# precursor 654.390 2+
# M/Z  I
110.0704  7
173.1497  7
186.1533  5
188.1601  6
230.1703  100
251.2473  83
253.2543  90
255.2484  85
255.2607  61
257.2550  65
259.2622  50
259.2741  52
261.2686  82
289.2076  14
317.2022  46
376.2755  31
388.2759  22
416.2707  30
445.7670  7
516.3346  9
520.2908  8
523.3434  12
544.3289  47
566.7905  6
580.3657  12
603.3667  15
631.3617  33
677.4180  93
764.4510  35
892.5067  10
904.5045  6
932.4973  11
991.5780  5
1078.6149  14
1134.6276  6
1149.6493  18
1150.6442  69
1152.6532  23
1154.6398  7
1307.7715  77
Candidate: [+229.1629]-SVQSPGFK[+229.1629]
P(correct): 99%
Mods: a TMT 6/10/11-plex tag on the N-terminus and a TMT 6/10/11-plex tag on K8 | Molecular formula: C54[13C]8H100N12[15N]2O16 | Explained intensity: 45% | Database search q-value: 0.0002 | Source protein: ADP-ribosylation factor-like protein 3 (MGAL_10B044394, A0A8B6ELF4) | Neutral mass: 1306.765 Da | Residues whose order the peaks leave open: none
Peak annotations: y(1) 376.2755, y(2) 523.3434, y(3) 580.3657, y(4) 677.4180, y(5) 764.4510, y(6) 892.5067, y(7) 991.5780, b(1) 317.2022, b(2) 416.2707, b(3) 544.3289, b(4) 631.3617, b(7) 932.4973, a(1) 289.2076, a(2) 388.2759, a(3) 516.3346, a(4) 603.3667, a(7) 904.5045, parent 1307.7715, tag ion 230.1703

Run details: Sample from Mytilus galloprovincialis. The sample: material: oocytes; multiplexed conditions: seawater control, DMSO 1.5 M, ethylene glycol 1.5 M, each cryoprotectant with flash freezing or monitored slow freezing; fraction: 6. The digesting enzyme was trypsin. Instrument for these spectra: LTQ Orbitrap Elite.